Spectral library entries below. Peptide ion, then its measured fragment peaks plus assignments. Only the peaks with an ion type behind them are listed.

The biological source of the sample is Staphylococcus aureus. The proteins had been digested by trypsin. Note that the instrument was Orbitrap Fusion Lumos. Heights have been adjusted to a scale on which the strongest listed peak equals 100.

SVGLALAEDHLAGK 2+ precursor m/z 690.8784
143.118 6 internal GL-CO
157.133 3 internal LA-CO
159.113 36 a2
171.113 7 internal GL
185.129 4 internal LA
187.108 18 b2
204.134 7 y2
242.150 14 internal GLA
244.129 41 b3
275.172 9 y3
329.219 14 a4
339.203 7 b4-H2O
355.235 2 internal GLAL
357.214 7 b4
388.256 6 y4
400.256 6 a5
410.241 13 b5-H2O
428.251 7 b5
453.174 4 internal AEDH
523.326 3 b6-H2O
525.316 18 y5
640.341 13 y6
769.386 27 y7
840.421 79 y8
935.497 7 y9-H2O
953.505 76 y9
993.506 5 b10
1006.531 7 y10-H2O
1024.542 100 y10
1106.584 4 b11
1137.625 9 y11
1176.635 3 y12-H2O
1177.627 6 b12
1194.646 66 y12
1380.748 3 prec
Chance of being right: 0.99